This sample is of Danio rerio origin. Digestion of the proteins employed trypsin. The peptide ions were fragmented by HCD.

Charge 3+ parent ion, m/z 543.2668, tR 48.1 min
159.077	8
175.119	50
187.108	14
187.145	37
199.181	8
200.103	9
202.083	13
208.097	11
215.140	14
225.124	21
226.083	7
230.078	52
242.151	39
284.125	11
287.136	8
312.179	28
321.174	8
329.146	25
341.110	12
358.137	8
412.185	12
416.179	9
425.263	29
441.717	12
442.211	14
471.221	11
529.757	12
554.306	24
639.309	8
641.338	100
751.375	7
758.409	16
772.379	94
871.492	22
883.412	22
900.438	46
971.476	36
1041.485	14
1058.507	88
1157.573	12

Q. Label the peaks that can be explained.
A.
159.077  internal SA
175.119  y1
187.108  internal VS
200.103  internal AQ
202.083  internal ND-CO
225.124  b2-NH3
230.078  internal ND
242.151  b2
287.136  internal SAQ
312.179  y2
321.174  y5^2
329.146  internal NDV
358.137  internal QND
416.179  internal NDVS
425.263  y3
441.717  y7-H2O^2
442.211  y7-NH3^2
471.221  b4
529.757  y9^2
554.306  y4
639.309  b6-H2O
641.338  y5
772.379  y6
883.412  y7-NH3
900.438  y7
971.476  y8
1041.485  y9-NH3
1058.507  y9
1157.573  y10

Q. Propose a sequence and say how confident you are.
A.
* LQNDVSAQMSEIHR (99%)

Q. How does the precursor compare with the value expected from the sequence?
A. The calculated m/z equals 543.2667; accordingly, the error equals +0.1 ppm.

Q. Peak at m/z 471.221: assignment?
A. The signal at m/z 471.221 corresponds to b4, namely the first 4 residues (LQND), charge 1+.

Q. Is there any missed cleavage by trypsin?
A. None were missed.